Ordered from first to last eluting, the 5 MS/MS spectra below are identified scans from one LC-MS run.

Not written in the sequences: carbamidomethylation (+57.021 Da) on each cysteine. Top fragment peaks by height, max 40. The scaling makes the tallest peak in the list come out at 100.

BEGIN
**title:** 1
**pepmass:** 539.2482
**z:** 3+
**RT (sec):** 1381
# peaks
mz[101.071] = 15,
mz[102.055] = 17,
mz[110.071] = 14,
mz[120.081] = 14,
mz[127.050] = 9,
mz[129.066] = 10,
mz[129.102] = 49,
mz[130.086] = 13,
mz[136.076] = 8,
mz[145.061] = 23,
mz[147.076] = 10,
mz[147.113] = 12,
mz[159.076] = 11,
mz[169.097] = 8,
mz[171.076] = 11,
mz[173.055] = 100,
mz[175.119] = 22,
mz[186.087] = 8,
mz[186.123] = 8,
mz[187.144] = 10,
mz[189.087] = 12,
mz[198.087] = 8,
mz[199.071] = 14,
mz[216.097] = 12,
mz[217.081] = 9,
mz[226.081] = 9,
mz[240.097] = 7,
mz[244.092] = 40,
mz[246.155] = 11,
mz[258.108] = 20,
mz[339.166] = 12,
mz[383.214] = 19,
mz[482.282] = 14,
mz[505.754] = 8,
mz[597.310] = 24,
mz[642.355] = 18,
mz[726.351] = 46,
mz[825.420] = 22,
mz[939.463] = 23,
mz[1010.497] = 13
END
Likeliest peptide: DGASSSTANVEDVHAR, probability 0.99
Elemental formula: C63H102N22O28
Error: -0.4 ppm
Assigned peaks: {"101.071": "int(GA-CO)", "102.055": "imm E", "110.071": "imm H", "129.066": "int(GA)", "145.061": "a2", "159.076": "int(AS)", "171.076": "int(ST-H2O)", "173.055": "b2", "175.119": "y1", "186.087": "int(AN)", "189.087": "int(ST)", "216.097": "a3", "226.081": "b3-H2O", "244.092": "b3", "246.155": "y2", "383.214": "y3", "482.282": "y4", "505.754": "y9^2", "597.310": "y5", "726.351": "y6", "825.420": "y7", "939.463": "y8", "1010.497": "y9"}

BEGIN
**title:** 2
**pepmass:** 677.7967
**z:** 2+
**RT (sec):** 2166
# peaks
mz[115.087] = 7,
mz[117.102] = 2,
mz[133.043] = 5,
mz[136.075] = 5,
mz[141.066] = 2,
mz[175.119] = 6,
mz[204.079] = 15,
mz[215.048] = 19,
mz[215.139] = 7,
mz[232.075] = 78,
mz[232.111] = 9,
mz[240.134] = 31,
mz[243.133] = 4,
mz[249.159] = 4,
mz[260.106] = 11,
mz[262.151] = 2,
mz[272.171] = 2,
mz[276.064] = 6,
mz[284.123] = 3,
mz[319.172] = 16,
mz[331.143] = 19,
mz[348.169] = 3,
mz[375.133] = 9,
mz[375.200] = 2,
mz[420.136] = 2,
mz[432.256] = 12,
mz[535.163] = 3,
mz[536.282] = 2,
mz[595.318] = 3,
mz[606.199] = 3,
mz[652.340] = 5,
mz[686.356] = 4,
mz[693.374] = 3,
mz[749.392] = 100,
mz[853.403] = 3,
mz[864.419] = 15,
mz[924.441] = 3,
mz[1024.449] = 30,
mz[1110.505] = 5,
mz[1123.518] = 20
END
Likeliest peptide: ACVCDPGYIGSR, probability 0.99
Elemental formula: C55H87N17O19S2
Error: -1.3 ppm
Assigned peaks: {"133.043": "imm C(cam)", "136.075": "imm Y", "175.119": "y1", "204.079": "a2", "232.075": "b2", "232.111": "int(CV-CO)", "260.106": "int(CV)", "262.151": "y2", "276.064": "int(CD)", "319.172": "y3", "331.143": "b3", "375.133": "int(VCD)", "375.200": "y7^2", "420.136": "int(CVC)", "432.256": "y4", "535.163": "int(CVCD)", "595.318": "y5", "606.199": "b5", "652.340": "y6", "749.392": "y7", "864.419": "y8", "1024.449": "y9", "1123.518": "y10"}

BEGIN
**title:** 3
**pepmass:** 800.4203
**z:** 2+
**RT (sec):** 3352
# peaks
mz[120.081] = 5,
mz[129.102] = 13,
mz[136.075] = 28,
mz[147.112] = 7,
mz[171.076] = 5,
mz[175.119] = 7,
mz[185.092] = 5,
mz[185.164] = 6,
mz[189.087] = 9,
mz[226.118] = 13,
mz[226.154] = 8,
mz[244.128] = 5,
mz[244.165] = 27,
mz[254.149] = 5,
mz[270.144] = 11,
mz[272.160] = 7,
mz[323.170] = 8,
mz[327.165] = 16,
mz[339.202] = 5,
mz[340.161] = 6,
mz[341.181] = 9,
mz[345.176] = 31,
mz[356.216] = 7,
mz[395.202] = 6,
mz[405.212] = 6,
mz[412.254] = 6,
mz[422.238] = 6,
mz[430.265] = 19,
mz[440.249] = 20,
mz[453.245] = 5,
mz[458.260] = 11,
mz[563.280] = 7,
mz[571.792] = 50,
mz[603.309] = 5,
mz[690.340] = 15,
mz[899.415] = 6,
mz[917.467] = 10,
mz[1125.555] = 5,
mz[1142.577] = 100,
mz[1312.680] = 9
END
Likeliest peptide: TSVGLPQNLSSGTNPK, probability 0.99
Elemental formula: C67H114N20O25
Error: -0.2 ppm
Assigned peaks: {"129.102": "y1-H2O", "147.112": "y1", "171.076": "b2-H2O", "189.087": "b2", "226.118": "int(PQ)", "226.154": "y2-H2O", "244.128": "int(SVG)", "244.165": "y2", "270.144": "b3-H2O", "327.165": "b4-H2O", "339.202": "int(LPQ)", "340.161": "int(PQN)", "341.181": "y3-NH3", "345.176": "b4", "430.265": "a5", "440.249": "b5-H2O", "453.245": "int(LPQN)", "458.260": "b5", "563.280": "y11-NH3^2", "571.792": "y11^2", "603.309": "y6", "690.340": "y7", "917.467": "y9", "1125.555": "y11-NH3", "1142.577": "y11", "1312.680": "y13"}

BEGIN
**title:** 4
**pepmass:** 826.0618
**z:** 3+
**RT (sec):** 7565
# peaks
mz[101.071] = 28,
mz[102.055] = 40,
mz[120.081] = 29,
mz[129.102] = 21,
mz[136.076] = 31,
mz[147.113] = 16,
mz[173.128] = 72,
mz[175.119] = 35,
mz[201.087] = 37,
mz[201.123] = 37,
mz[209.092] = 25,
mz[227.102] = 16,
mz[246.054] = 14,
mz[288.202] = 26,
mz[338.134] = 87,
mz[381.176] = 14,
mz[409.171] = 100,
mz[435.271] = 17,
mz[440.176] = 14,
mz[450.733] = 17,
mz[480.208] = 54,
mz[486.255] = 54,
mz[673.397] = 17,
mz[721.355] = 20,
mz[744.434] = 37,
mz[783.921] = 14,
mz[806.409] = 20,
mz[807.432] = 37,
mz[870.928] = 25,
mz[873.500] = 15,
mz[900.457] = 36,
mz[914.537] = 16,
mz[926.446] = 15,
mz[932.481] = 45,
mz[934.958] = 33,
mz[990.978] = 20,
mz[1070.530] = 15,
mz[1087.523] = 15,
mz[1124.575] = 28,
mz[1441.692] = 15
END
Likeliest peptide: [Gln->pyro-Glu]-QPEAAQQEAVTAAEHPGLDDFLR, probability 0.99
Elemental formula: C107H162N30O38
Error: -1.2 ppm
Assigned peaks: {"101.071": "imm Q", "102.055": "imm E", "120.081": "imm F", "173.128": "int(VT-CO)", "175.119": "y1", "201.087": "int(EA)", "201.123": "int(VT)", "209.092": "b2", "227.102": "int(PE)", "288.202": "y2", "338.134": "b3", "381.176": "a4", "409.171": "b4", "435.271": "y3", "480.208": "b5", "721.355": "y13^2", "806.409": "y15^2", "870.928": "y16^2", "926.446": "y17-NH3^2", "932.481": "y8", "934.958": "y17^2", "1441.692": "y13"}

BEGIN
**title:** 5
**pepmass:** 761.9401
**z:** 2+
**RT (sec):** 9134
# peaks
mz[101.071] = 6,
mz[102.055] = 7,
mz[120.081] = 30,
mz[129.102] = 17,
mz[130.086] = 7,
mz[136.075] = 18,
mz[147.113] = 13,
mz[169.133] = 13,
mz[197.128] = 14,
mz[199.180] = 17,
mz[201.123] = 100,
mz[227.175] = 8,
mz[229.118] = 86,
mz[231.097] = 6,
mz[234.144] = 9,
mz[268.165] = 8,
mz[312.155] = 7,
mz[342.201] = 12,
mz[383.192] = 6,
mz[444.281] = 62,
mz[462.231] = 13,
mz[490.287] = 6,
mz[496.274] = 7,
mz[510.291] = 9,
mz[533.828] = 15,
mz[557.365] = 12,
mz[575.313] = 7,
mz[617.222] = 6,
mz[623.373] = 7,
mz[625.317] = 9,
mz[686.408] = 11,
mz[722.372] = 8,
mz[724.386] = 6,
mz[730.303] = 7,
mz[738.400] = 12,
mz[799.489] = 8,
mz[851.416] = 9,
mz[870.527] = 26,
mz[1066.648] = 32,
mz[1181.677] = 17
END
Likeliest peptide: DIIDPVALEIPLSK, probability 0.99
Elemental formula: C70H119N15O22
Error: +0.2 ppm
Assigned peaks: {"102.055": "imm E", "129.102": "y1-H2O", "130.086": "y1-NH3", "147.113": "y1", "169.133": "int(PV-CO)", "197.128": "int(PV)", "199.180": "int(II-CO)", "201.123": "a2", "227.175": "int(II)", "229.118": "b2", "234.144": "y2", "268.165": "int(PVA)", "312.155": "int(DPV)", "342.201": "b3", "383.192": "int(DPVA)", "444.281": "y4", "510.291": "int(PVALE)", "533.828": "y10^2", "557.365": "y5", "623.373": "int(PVALEI)", "686.408": "y6", "724.386": "b7", "799.489": "y7", "870.527": "y8", "1066.648": "y10", "1181.677": "y11"}

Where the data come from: Origin (species): Homo sapiens. Frag. method: HCD.